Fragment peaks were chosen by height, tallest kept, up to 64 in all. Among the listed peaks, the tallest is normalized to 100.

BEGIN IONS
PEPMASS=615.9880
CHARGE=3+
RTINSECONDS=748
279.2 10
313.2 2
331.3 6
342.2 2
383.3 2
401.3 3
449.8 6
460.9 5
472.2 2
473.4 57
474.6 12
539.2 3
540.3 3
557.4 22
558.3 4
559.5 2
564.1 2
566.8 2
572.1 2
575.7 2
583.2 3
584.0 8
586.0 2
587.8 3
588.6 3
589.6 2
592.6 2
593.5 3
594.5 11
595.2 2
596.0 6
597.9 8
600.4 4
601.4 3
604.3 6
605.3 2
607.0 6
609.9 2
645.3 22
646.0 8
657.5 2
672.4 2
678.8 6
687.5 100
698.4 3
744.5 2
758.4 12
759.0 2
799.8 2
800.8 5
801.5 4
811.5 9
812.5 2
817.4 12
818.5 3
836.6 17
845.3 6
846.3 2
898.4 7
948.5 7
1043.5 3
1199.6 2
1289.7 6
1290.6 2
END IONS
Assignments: 279.2 = y4²⁺ | 331.3 = y2 | 401.3 = y6²⁺ | 449.8 = y7²⁺ | 473.4 = b2 | 540.3 = y4-NH3 | 557.4 = y4 | 558.3 = y4+i | 587.8 = b8²⁺ | 645.3 = b9²⁺ | 672.4 = y5 | 687.5 = y11²⁺ | 698.4 = b4 | 758.4 = b11²⁺ | 801.5 = y6 | 811.5 = b5 | 812.5 = b5+i | 836.6 = b12²⁺ | 898.4 = y7 | 948.5 = b6 | 1289.7 = b9 | 1290.6 = b9+i
Leading candidate: (tmt)-QDPQLHPEDPERR
Probability: 99%
Other candidates: none close
Mods: a TMT 6/10/11-plex tag on the N-terminus | Calculated mass: 1844.9332 Da | Error: +4.8 ppm | Share of listed intensity explained: 65% | Measured neutral mass: 1844.942 Da

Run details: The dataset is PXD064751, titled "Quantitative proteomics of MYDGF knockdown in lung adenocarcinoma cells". The sample derives from Homo sapiens. The digestion used trypsin. Fragmentation by CID; spectra measured on Orbitrap Fusion Lumos. Fragment masses are of low resolution, good to about 0.5 m/z.